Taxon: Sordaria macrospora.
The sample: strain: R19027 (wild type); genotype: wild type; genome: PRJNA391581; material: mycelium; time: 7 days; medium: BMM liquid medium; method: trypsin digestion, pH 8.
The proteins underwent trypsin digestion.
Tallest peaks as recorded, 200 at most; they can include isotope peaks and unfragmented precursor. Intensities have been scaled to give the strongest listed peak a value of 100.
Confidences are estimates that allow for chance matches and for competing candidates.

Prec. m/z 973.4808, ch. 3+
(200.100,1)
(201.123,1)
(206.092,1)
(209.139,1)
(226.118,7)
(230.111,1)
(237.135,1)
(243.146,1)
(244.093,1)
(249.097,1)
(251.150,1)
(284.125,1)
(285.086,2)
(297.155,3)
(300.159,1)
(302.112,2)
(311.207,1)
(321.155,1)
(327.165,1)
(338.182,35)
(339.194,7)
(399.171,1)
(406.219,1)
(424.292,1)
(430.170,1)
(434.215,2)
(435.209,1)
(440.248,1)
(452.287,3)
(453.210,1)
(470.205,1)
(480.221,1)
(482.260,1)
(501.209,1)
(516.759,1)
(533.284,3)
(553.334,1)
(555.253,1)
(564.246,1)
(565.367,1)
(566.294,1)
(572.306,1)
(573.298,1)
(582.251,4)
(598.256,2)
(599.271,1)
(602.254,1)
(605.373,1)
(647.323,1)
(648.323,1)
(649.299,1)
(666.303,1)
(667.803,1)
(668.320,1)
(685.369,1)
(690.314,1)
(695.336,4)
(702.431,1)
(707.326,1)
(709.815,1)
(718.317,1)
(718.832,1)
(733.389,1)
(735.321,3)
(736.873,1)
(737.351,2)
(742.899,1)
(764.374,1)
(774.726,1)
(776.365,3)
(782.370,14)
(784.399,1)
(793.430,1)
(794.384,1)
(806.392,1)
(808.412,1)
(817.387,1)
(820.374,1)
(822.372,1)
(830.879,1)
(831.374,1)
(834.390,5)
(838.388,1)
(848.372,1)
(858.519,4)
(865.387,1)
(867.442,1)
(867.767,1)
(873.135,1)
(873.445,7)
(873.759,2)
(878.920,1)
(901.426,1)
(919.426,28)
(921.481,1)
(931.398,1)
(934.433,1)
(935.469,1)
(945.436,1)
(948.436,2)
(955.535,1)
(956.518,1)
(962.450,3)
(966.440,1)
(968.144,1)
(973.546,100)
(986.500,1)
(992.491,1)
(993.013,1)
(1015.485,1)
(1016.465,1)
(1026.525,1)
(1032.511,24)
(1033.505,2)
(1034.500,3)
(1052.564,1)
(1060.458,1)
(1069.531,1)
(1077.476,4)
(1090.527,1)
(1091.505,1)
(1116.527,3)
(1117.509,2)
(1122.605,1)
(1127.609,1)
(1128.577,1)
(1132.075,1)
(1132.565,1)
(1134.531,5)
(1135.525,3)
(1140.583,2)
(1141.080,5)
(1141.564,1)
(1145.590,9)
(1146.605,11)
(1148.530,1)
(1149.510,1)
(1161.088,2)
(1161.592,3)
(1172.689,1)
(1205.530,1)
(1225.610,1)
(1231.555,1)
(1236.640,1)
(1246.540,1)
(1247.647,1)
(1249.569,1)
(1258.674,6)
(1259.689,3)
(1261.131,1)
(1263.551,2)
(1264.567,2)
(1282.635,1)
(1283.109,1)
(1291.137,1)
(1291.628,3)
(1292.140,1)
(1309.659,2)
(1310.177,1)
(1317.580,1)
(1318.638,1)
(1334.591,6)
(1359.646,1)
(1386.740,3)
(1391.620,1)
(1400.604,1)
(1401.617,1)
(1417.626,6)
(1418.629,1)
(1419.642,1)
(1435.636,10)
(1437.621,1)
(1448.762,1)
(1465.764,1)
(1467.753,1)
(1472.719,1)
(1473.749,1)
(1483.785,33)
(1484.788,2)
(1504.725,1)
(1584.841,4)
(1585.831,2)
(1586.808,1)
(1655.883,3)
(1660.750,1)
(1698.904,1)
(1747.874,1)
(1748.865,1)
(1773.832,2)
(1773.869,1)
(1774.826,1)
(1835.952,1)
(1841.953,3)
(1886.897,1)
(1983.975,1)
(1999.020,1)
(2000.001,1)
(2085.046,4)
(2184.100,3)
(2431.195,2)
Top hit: WDPAQHVNEWATPQLIIHSELDYR, 99%
Modified residues: none
Calculated mass: 2917.4147 Da
Precursor error: +2.0 ppm
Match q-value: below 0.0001
What each peak is: 338.182 -> y2, 453.210 -> y3, 566.294 -> y4, 695.336 -> y5, 782.370 -> y6, 919.426 -> y7, 1032.511 -> y8, 516.759 -> y8^2, 1145.590 -> y9, 573.298 -> y9^2, 1258.674 -> y10, 1386.740 -> y11, 1483.785 -> y12, 1584.841 -> y13, 1655.883 -> y14, 1841.953 -> y15, 921.481 -> y15^2, 2085.046 -> y17, 2184.100 -> y18, 1161.088 -> y19^2, 302.112 -> b2, 399.171 -> b3, 470.205 -> b4, 598.256 -> b5, 735.321 -> b6, 834.390 -> b7, 948.436 -> b8, 1077.476 -> b9, 1263.551 -> b10, 1334.591 -> b11, 667.803 -> b11^2, 1435.636 -> b12, 718.317 -> b12^2, 1660.750 -> b14, 830.879 -> b14^2, 1773.832 -> b15, 2000.001 -> b17, 1291.137 -> b22^2, 321.155 -> y2-NH3, 901.426 -> y7-H2O, 1015.485 -> y8-NH3, 1128.577 -> y9-NH3, 1465.764 -> y12-H2O, 733.389 -> y12-H2O^2, 1034.500 -> y17-NH3^2, 2431.195 -> y20-H2O, 931.398 -> b8-NH3, 1060.458 -> b9-NH3, 1246.540 -> b10-NH3, 1417.626 -> b12-H2O, 709.815 -> b12-NH3^2, 822.372 -> b14-NH3^2, 707.326 -> a6, 806.392 -> a7, 209.139 -> internal HV-CO, 226.118 -> internal PQ, 237.135 -> internal HV, 244.093 -> internal NE, 251.150 -> internal IH, 284.125 -> internal DPA, 297.155 -> internal PAQ, 327.165 -> internal TPQ, 430.170 -> internal NEW, 434.215 -> internal PAQH, 440.248 -> internal TPQL, 452.287 -> internal PQLI, 480.221 -> internal HVNE, 501.209 -> internal NEWA, 533.284 -> internal PAQHV, 565.367 -> internal PQLII, 647.323 -> internal PAQHVN, 702.431 -> internal PQLIIH, 648.323 -> internal PAQHVN 13C, 831.374 -> b14^2 13C, 1033.505 -> y8 13C, 1161.592 -> y19^2 13C, 1291.628 -> b22^2 13C, 1292.140 -> b22^2 13C2, 1418.629 -> b12-H2O 13C, 1419.642 -> b12-H2O 13C2, 1484.788 -> y12 13C, 1585.831 -> y13 13C, 1774.826 -> b15 13C